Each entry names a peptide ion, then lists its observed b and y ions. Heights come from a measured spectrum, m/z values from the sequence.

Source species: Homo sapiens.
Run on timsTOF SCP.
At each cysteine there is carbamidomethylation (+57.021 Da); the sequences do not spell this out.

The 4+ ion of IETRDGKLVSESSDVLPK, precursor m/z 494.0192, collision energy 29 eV
243.1339 56 b2
244.1656 100 y2
329.6921 75 y6++
357.2496 92 y3
456.3181 87 y4
457.2587 50 b8++
571.3450 53 y5
658.3770 32 y6
672.3311 31 b6
737.3934 47 y14++
745.4091 47 y7
759.3757 90 b14++
800.4261 58 b7
1228.6532 21 b11

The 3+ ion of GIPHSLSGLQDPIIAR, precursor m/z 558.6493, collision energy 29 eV
246.1561 28 y2
268.1656 44 b3
285.1921 43 y5++
359.2401 50 y3
375.2007 31 b8++
472.3242 69 y4
492.2565 18 b5
553.2855 54 b11++
569.3770 100 y5
601.8118 23 b12++
605.3406 25 b6
635.3617 34 y12++
658.3539 10 b13++
684.4039 41 y6
692.3726 22 b7
749.3940 18 b8
750.4145 24 b15++
752.4175 24 y14++
812.4625 24 y7
862.4781 9 b9

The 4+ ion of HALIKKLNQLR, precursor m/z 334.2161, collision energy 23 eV
209.1033 100 b2
322.1874 98 b3
346.2343 67 b6++
416.2616 80 y3
530.3045 62 y4
563.3664 82 b5
643.3886 74 y5

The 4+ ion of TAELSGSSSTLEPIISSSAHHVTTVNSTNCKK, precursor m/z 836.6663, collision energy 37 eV
302.1347 62 b3
415.2187 88 b4
559.2722 39 b6
646.3043 11 b7
733.3363 100 b8
737.3610 53 y6
851.4040 43 y7
929.4472 31 y17++
1034.5000 51 b11
1091.0576 56 y20++
1155.5790 25 y21++

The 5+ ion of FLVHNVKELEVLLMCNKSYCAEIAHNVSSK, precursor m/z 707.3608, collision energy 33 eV
261.1598 58 b2
321.1768 82 y3
371.6957 18 y7++
419.7503 73 b7++
420.2453 16 y4
428.2378 67 y8++
484.2716 63 b8++
492.7591 74 y9++
497.2871 44 b4
528.2776 60 y10++
534.2882 47 y5
540.8137 44 b9++
605.3350 36 b10++
608.2930 8 y11++
611.3300 26 b5
654.8691 63 b11++
671.3471 41 y6
689.8246 53 y12++
710.3984 70 b6
711.4112 100 b12++
733.3406 57 y13++
742.3842 82 y7
767.9532 60 b13++
797.3881 37 y14++
833.4734 26 b14++
838.4934 36 b7
854.4096 82 y15++
855.4683 46 y8
934.4249 33 y16++
967.5359 68 b8
984.5109 25 y9
1034.5577 41 b17++
1055.5480 31 y10
1056.4872 28 y18++
1378.6420 8 y12

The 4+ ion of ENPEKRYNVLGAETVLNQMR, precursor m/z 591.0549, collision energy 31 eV
244.0928 15 b2
306.1594 17 y2
331.1761 11 y5++
341.1456 28 b3
377.6957 11 b6++
434.2180 10 y3
470.1881 4 b4
516.2489 20 b8++
548.2609 100 y4
565.7831 16 b9++
616.3268 14 y11++
622.3251 15 b10++
650.8359 31 b11++
661.3450 88 y5
686.3544 10 b12++
722.8824 11 y13++
750.8757 27 b13++
754.3842 9 b6
760.4134 8 y6
801.3995 18 b14++
850.9338 10 b15++
861.4611 5 y7
1031.4905 4 b8
1059.5598 4 y18++

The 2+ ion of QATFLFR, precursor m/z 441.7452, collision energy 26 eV
322.1874 29 y2
435.2714 53 y3
582.3398 78 y4
683.3875 100 y5
754.4246 20 y6

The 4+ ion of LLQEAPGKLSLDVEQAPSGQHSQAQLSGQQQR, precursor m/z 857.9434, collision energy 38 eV
355.2340 68 b3
431.2361 49 y3
484.2766 37 b4
555.3137 34 b5
559.2947 70 y4
616.3162 33 y5
633.3586 39 b12++
684.3423 40 y12++
703.3482 35 y6
748.3716 29 y13++
811.4434 40 b15++
816.4323 14 y7
846.9620 41 b16++
868.9248 30 y16++
904.4434 100 y17++
944.4908 34 y8
950.5670 33 b9
1015.5280 16 y9
1032.9939 33 y19++
1037.5990 19 b10

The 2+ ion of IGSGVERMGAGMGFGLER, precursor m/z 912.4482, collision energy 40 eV
304.1616 90 y2
474.2671 100 y4
543.2773 73 b6
621.3355 75 y5
699.3784 41 b7
809.3975 66 y7
830.4189 98 b8
866.4189 86 y8
994.4775 32 y10